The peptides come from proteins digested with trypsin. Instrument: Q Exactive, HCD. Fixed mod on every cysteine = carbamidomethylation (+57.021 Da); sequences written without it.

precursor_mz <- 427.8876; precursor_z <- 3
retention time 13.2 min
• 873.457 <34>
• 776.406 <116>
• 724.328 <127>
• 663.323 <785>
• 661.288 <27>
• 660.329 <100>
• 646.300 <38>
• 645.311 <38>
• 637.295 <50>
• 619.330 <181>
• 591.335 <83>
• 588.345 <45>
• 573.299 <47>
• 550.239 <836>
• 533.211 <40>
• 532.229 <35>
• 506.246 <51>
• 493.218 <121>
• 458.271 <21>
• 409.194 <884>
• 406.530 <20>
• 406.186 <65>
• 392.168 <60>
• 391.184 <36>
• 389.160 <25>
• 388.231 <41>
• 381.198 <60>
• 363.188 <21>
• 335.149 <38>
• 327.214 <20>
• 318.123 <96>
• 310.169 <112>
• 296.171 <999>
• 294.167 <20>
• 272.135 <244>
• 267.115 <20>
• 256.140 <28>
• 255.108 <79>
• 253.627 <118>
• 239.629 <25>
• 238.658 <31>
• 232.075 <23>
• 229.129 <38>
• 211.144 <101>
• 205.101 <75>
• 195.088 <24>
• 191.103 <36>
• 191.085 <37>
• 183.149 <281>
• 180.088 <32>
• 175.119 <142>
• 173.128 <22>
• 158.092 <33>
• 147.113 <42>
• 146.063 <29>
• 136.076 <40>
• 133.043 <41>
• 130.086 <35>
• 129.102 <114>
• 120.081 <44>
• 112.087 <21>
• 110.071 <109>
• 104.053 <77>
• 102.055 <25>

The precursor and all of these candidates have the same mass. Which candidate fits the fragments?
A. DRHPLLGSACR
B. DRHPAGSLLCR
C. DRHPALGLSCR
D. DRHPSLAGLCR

A

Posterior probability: 99%
Peak labels: H immonium (110.07), R-NH3 immonium (112.09), C(cam) immonium (133.04), y1-NH3 (158.09), y1 (175.12), PL-CO internal (183.15), b3(2+) (205.10), PL internal (211.14), AC internal (232.08), b4(2+) (253.63), b2-NH3 (255.11), b2 (272.14), RH internal (294.17), b5(2+) (310.17), y2-NH3 (318.12), y2 (335.15), a3 (381.20), y3-NH3 (389.16), b3-H2O (391.18), b3-NH3 (392.17), y3 (406.19), b3 (409.19), y4 (493.22), b4 (506.25), y5-H2O (532.23), y5-NH3 (533.21), y5 (550.24), a5 (591.34), b5 (619.33), y6-H2O (645.31), y6-NH3 (646.30), y6 (663.32), y7 (776.41), y8 (873.46)